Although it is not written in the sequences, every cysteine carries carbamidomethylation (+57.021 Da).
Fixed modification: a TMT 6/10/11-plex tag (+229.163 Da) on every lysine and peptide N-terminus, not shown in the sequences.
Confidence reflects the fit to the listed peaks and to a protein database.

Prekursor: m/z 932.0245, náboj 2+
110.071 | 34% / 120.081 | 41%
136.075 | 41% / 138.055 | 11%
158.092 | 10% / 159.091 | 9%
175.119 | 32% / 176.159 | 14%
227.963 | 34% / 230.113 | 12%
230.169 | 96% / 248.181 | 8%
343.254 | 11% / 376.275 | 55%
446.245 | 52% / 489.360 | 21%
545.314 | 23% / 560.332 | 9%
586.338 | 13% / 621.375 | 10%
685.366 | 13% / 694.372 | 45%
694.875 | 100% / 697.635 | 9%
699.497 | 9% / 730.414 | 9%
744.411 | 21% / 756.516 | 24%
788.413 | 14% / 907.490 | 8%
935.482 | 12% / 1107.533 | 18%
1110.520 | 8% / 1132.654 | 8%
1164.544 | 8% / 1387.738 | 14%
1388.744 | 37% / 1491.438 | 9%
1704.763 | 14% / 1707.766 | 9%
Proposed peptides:
1) TDVWGFGDGPLIK | 99%
Mods: only the fixed ones
Theoretical neutral mass: 1862.0344 Da
Precursor mass error: +0.0 ppm
Bond coverage: 9 of 12
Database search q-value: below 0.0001
Measured neutral mass: 1862.034 Da
Order not shown by the fragments: T1-D2, G7-D8, P10-L11
Peaks accounted for:
110.071 | 34% <none> / 120.081 | 41% <immonium F>
136.075 | 41% <none> / 138.055 | 11% <none>
158.092 | 10% <none> / 159.091 | 9% <immonium W>
175.119 | 32% <none> / 176.159 | 14% <none>
227.963 | 34% <none> / 230.113 | 12% <none>
230.169 | 96% <intact tag> / 248.181 | 8% <none>
343.254 | 11% <none> / 376.275 | 55% <y1>
446.245 | 52% <b2> / 489.360 | 21% <y2>
545.314 | 23% <b3> / 560.332 | 9% <none>
586.338 | 13% <none> / 621.375 | 10% <none>
685.366 | 13% <none> / 694.372 | 45% <none>
694.875 | 100% <none> / 697.635 | 9% <none>
699.497 | 9% <y4> / 730.414 | 9% <none>
744.411 | 21% <none> / 756.516 | 24% <y5>
788.413 | 14% <b5> / 907.490 | 8% <a6>
935.482 | 12% <b6> / 1107.533 | 18% <b8>
1110.520 | 8% <none> / 1132.654 | 8% <y9>
1164.544 | 8% <b9> / 1387.738 | 14% <none>
1388.744 | 37% <none> / 1491.438 | 9% <none>
1704.763 | 14% <none> / 1707.766 | 9% <none>

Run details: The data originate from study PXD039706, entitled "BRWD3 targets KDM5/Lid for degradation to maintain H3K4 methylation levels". The sample was obtained from Drosophila melanogaster. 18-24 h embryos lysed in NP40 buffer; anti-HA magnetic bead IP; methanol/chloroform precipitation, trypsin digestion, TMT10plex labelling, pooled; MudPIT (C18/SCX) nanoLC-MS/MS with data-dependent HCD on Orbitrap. Sample details: material: embryos; time: 18-24 h after egg laying; extract: anti-HA immunoprecipitation; mixed conditions: BRWD3-HA IP and Oregon-R control IP, 3 replicates each. Enzyme: trypsin. Recorded with HCD fragmentation (instrument: Orbitrap Fusion).